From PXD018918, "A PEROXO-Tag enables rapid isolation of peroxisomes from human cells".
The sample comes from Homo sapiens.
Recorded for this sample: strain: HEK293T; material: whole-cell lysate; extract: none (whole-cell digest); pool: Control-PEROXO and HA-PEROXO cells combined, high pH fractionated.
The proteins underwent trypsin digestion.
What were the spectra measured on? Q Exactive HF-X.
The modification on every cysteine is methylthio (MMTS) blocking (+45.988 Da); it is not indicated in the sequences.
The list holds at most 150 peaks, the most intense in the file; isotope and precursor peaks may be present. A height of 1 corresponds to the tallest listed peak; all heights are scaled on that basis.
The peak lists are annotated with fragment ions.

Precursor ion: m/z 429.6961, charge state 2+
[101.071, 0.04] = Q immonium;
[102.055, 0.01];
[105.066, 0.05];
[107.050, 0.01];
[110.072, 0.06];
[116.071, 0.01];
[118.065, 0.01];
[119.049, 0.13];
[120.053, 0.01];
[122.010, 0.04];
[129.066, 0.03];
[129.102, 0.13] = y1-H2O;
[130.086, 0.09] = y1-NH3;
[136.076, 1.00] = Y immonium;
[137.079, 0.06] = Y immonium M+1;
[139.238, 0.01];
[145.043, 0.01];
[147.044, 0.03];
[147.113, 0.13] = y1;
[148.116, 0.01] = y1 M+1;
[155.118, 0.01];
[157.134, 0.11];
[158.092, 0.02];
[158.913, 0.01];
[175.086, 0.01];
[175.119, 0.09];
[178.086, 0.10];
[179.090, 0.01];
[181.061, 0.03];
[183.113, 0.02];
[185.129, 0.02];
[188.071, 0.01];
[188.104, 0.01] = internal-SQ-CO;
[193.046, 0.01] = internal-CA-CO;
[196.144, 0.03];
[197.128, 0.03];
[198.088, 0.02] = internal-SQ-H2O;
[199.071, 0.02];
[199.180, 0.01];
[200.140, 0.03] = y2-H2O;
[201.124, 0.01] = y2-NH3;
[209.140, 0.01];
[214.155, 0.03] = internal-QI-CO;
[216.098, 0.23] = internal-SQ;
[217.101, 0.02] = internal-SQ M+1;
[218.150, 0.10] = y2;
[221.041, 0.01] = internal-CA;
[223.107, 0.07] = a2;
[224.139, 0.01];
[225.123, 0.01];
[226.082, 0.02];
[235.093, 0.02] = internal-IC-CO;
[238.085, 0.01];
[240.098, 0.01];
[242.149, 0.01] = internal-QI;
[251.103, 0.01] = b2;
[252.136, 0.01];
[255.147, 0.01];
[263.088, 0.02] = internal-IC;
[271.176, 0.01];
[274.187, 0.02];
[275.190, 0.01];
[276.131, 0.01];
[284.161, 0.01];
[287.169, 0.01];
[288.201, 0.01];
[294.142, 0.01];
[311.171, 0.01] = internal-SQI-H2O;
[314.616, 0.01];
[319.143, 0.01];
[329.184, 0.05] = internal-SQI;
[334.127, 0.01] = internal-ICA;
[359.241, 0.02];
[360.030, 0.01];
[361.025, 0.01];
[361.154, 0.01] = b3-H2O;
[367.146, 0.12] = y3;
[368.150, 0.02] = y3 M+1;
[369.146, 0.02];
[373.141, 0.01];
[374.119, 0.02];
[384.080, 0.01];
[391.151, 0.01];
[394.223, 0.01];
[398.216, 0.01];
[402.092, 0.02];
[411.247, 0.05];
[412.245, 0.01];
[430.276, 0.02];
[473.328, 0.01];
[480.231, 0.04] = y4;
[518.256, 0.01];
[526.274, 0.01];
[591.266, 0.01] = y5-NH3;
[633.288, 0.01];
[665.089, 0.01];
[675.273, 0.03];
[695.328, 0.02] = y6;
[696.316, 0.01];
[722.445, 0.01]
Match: YSQICAK
How sure: 99%
Chemical formula: C36H59N9O11S2
Calculated monoisotopic mass: 857.3775 Da
Precursor mass error: +0.1 ppm
Explained intensity: 63%
Backbone bonds with an ion: 6 of 6